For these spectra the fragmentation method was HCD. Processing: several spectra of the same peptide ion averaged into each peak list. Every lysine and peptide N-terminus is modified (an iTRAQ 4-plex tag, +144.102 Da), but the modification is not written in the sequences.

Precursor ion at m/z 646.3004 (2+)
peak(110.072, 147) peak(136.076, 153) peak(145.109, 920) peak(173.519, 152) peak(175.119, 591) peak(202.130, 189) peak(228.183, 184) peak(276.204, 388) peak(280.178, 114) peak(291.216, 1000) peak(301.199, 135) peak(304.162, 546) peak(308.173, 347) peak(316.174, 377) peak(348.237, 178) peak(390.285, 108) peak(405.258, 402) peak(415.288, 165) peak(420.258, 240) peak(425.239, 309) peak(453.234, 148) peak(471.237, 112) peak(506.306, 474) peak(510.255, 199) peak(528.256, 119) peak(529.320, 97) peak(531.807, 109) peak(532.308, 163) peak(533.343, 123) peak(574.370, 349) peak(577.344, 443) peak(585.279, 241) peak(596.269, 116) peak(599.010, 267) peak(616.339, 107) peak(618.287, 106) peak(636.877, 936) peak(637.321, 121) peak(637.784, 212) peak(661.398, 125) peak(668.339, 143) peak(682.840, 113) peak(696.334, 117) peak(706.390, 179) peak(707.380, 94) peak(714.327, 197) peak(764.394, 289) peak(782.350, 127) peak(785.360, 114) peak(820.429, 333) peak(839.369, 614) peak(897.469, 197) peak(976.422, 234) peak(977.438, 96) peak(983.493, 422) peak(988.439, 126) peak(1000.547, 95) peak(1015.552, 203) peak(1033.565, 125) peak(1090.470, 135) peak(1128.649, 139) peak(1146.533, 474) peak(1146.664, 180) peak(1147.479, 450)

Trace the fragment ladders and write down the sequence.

Precursor m/z 646.3004, charge 2+, neutral mass 1290.586 Da.

y series (read from the C-terminus; start 19.018, water plus a proton):
y1 175.119: +156.101 = R
y2 304.162: +129.043 = E
y4 596.269: +292.107 = a gap that could be E + Y
y5 782.350: +186.081 = W
y6 839.369: +57.019 = G
y7 976.422: +137.053 = H
y8 1090.470: +114.048 = N
Interval from the last y ion to the full peptide (MH+): 201.12 = G with the terminal +144.10

b-ion series, N-terminus onward, starting at 1.007 (a proton):
b1 202.130: +201.123 = G with the terminal +144.10
b2 316.174: +114.044 = N
b3 453.234: +137.060 = H
b4 510.255: +57.021 = G
b5 696.334: +186.079 = W
b7 988.439: +292.105 = a gap that could be E + Y
Going from the last b ion to the whole peptide (MH+ minus water): 285.14 = a gap that could be E + R, or V + W

From these steps alone: GNHGW(292.105 Da)ER.

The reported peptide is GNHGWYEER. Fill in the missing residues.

YE accounts for the 292.105 gap (calc. 292.106).
The peptide's calculated mass is 1290.586 Da.

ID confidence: 0.99
Identified fragments: 145.109 tag ion; 839.369 y6; 175.119 y1; 304.162 y2; 316.174 b2; 425.239 a3; 976.422 y7; 637.784 precursor-NH3^2; 510.255 b4; 202.130 b1; 136.076 imm Y; 453.234 b3; 110.072 imm H; 668.339 a5; 1090.470 y8; 782.350 y5; 988.439 b7; 696.334 b5; 596.269 y4; 977.438 y7+i